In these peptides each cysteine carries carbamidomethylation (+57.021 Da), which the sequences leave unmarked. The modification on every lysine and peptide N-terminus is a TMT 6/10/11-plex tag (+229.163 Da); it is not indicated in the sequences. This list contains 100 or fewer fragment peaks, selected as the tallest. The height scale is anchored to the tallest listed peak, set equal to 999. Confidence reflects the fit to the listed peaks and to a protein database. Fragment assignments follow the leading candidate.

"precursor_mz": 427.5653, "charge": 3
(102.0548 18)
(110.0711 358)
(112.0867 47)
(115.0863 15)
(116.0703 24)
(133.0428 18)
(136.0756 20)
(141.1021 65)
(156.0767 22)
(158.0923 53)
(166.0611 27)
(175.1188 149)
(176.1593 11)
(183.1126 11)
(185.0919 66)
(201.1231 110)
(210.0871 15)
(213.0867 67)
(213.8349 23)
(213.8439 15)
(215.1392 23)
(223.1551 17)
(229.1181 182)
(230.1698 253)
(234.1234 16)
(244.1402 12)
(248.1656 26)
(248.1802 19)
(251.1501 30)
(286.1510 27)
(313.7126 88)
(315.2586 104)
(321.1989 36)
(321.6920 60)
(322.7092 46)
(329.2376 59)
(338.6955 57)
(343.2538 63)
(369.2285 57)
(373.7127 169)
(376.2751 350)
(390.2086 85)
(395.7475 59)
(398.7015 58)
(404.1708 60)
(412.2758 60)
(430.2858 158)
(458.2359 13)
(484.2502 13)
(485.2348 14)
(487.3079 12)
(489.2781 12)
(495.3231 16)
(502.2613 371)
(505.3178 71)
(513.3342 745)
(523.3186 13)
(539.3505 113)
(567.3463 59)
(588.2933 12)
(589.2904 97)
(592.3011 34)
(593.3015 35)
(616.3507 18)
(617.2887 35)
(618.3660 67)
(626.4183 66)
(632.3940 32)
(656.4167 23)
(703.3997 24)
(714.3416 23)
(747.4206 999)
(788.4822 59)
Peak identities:
y(1): 175.1188
y(4): 502.2613
y(5): 617.2887
y(6): 714.3416
b(1): 329.2376
b(2): 430.2858
b(3): 567.3463
y(1)-NH3: 158.0923
y(2)-H2O: 286.1510
y(4)-H2O: 484.2502
y(4)-NH3: 485.2348
b(2)-H2O: 412.2758
a(3): 539.3505
imm E: 102.0548
imm H: 110.0711
imm R-NH3: 112.0867
cleaved tag: 230.1698
Suggested sequence: VTHPDPTER
Match probability: 99%
Alternative assignments: nothing close
Elemental formula: C52[13C]4H90N15[15N]O18; Matched intensity: 29%; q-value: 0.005; Source protein: Transmembrane protein 79 (TMEM79, Q9BSE2); Position in protein: 164-172; Precursor neutral mass: 1279.674 Da

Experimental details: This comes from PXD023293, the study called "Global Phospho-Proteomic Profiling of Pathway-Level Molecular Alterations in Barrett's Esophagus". The sample derives from Homo sapiens. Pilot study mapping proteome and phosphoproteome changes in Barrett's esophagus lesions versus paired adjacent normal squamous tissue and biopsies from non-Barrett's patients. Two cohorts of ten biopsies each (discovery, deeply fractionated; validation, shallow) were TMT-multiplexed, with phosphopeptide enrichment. Conditions of this sample: material: esophageal biopsy; multiplexed: Barrett's esophagus, paired adjacent normal and non-Barrett's control biopsies. Protein digestion was performed with trypsin. The instrument in this experiment was Q Exactive HF-X. Where isotope peaks gave a fragment's charge, it was converted to its singly charged m/z.